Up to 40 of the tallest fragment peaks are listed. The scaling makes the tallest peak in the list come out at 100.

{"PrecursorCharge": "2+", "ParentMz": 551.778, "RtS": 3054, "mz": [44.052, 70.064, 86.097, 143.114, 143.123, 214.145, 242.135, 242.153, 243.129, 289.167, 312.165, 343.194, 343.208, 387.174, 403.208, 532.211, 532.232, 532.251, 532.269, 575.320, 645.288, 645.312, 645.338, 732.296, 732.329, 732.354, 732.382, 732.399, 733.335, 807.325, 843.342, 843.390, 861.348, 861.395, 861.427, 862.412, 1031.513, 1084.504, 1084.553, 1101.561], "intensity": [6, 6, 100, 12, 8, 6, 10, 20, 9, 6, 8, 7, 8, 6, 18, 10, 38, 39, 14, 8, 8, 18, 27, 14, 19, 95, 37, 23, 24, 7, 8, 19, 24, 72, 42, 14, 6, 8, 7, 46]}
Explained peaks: 86.10 is imm(L/I), 732.35 is y6, 861.40 is y7, 532.25 is y4, 645.34 is y5, 242.15 is b3, 843.39 is y7-18, 403.21 is y3, 862.41 is y7 iso1, 289.17 is y2, 1031.51 is y9
Likeliest peptide: AGIESIENNR
Estimated confidence: 99%
Not ruled out: -
Monoisotopic mass: 1101.5415 Da | Explained intensity: 49% | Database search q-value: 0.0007 | Order not shown by the fragments: G2-I3, N9-R10

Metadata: Experimental condition: organism: Lactobacillus reuteri; strain: ATCC 23272; material: cell pellet; time: 60 h growth; medium: MRS broth, anaerobic. The protease used was trypsin. Instrument: TripleTOF 5600.